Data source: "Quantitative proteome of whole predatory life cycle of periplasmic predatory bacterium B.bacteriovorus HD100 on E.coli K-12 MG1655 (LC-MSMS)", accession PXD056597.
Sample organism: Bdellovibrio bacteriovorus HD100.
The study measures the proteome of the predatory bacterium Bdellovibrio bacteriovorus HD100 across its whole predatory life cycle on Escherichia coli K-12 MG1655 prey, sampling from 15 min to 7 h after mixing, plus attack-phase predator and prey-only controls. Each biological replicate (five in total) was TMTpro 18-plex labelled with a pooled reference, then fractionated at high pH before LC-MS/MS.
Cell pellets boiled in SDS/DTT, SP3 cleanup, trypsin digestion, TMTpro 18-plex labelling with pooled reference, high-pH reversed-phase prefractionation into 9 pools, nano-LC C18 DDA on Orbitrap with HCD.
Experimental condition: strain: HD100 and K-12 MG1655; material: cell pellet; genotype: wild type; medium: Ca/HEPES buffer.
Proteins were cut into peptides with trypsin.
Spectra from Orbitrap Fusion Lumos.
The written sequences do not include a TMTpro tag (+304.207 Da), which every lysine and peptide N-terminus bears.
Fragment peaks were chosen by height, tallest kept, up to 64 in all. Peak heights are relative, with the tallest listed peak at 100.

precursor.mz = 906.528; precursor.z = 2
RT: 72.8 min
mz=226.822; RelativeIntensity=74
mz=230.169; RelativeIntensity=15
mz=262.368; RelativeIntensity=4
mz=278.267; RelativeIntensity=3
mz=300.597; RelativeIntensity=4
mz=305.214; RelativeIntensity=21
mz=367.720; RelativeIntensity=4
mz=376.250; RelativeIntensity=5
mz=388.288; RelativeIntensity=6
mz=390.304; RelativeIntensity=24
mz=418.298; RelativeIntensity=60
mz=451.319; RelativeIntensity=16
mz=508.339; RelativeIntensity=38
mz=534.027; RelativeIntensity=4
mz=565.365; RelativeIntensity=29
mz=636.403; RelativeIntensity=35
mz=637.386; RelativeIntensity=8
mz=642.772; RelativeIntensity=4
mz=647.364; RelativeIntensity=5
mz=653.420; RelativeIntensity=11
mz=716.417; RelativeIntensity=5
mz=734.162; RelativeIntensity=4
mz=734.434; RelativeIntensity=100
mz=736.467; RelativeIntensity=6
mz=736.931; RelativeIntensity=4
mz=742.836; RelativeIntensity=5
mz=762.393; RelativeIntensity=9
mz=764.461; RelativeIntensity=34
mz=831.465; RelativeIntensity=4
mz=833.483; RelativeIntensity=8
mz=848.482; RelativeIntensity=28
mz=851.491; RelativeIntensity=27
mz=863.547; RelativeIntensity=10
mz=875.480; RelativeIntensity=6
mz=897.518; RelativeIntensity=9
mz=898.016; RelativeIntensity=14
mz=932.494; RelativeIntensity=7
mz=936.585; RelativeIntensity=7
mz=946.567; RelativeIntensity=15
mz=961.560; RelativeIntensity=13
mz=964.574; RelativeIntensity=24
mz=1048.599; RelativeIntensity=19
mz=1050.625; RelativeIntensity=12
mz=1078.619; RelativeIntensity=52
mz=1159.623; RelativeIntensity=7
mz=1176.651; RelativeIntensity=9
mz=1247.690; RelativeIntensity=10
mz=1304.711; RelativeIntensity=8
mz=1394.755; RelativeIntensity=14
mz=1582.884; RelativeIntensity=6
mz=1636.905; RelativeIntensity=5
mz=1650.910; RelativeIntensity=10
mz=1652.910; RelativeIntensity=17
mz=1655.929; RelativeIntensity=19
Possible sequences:
#1 IFAQSLNPEGK (0.99)
Formula: C70[13C]14H136N16[15N]4O23
Calculated monoisotopic mass: 1811.0438 Da
Intensity explained: 73%
Bonds covered: 10 of 10
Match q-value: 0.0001
Stretches of unproven order: none
Labelled peaks:
  451.319 y(1)
  508.339 y(2)
  637.386 y(3)
  734.434 y(4)
  848.482 y(5)
  961.560 y(6)
  1048.599 y(7)
  1176.651 y(8)
  1247.690 y(9)
  1394.755 y(10)
  418.298 b(1)
  565.365 b(2)
  636.403 b(3)
  764.461 b(4)
  851.491 b(5)
  964.574 b(6)
  1078.619 b(7)
  1304.711 b(9)
  716.417 y(4)-H2O
  1159.623 y(8)-NH3
  833.483 b(5)-H2O
  946.567 b(6)-H2O
  390.304 a(1)
  736.467 a(4)
  936.585 a(6)
  1050.625 a(7)
  897.518 prec-H2O++
  898.016 prec-NH3++
  305.214 cleaved tag